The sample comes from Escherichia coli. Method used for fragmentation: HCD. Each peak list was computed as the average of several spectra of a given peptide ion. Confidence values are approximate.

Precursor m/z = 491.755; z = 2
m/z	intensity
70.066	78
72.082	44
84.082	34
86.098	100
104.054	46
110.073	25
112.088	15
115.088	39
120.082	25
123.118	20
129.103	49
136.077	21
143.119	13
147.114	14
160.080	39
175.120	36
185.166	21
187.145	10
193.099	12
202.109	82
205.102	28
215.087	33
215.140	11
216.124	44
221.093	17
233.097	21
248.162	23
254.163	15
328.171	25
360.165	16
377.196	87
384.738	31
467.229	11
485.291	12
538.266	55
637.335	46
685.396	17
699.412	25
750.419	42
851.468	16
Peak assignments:
| m/z | ion |
|---|---|
| 175.120 | y(1) |
| 467.229 | y(3) |
| 538.266 | y(4) |
| 637.335 | y(5) |
| 750.419 | y(6) |
| 851.468 | y(7) |
| 233.097 | b(2) |
| 215.087 | b(2)-H2O |
| 328.171 | b(3)-H2O |
| 205.102 | a(2) |
| 187.145 | internal TL-CO |
| 215.140 | internal TL |
| 72.082 | immonium V |
| 86.098 | immonium L/I |
| 104.054 | immonium M |
| 112.088 | immonium R-NH3 |
| 136.077 | immonium Y |
Proposed sequence: MTLVAYER
Estimated confidence: 0.99
Formula: C43H71N11O13S
Monoisotopic mass: 981.4954 Da
Intensity explained: 43%
Protein match: DNA recombination protein RmuC (rmuC, P0AG71)
Order taken from the database: Y6-E7